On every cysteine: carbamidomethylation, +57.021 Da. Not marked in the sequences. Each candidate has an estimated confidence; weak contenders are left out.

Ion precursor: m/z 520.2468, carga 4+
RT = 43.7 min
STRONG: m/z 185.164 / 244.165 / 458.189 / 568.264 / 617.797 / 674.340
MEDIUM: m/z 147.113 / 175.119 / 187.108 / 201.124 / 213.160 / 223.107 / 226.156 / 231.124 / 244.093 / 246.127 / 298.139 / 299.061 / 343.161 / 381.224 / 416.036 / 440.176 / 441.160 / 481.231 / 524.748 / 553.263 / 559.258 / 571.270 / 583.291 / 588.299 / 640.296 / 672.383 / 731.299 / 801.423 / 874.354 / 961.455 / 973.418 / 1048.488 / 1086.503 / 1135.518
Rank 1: QDVDLCLVSSCEYKHPK
Confidence: 0.99
Next best: none
Matched intensity: 76%
Bonds covered: 14 of 16
Protein: Microtubule-associated protein 1B (MAP1B, P46821)
Taxon: Homo sapiens
Order not fixed by the main ion series: Q1-D2, Y13-K14
Peaks accounted for: y1 (147.113), internal LV-CO (185.164), internal VS (187.108), internal LV (213.160), y2-H2O (226.156), b2 (244.093), y2 (244.165), b3 (343.161), y3 (381.224), b4-H2O (440.176), b4-NH3 (441.160), b4 (458.189), y7²⁺ (481.231), y8²⁺ (524.748), b5-H2O (553.263), y9-H2O²⁺ (559.258), y9²⁺ (568.264), b5 (571.270), y10²⁺ (617.797), y5 (672.383), y11²⁺ (674.340), b6 (731.299), y6 (801.423), y7 (961.455), y8 (1048.488), y9 (1135.518)

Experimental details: The study's record names Homo sapiens and Mus musculus. PSD fractionation (sucrose/Triton/deoxycholate) or antibody immunoprecipitation from cortex lysate; SDS-PAGE, gel slices trypsin-digested, peptides extracted, stage-tip desalting; nanoLC (EASY-nLC1200) on Q Exactive Plus Orbitrap. Recorded for this sample: material: fetal cortex; time: third trimester; extract: postsynaptic density fraction. Digestion protease: trypsin. Peptides were fragmented with HCD.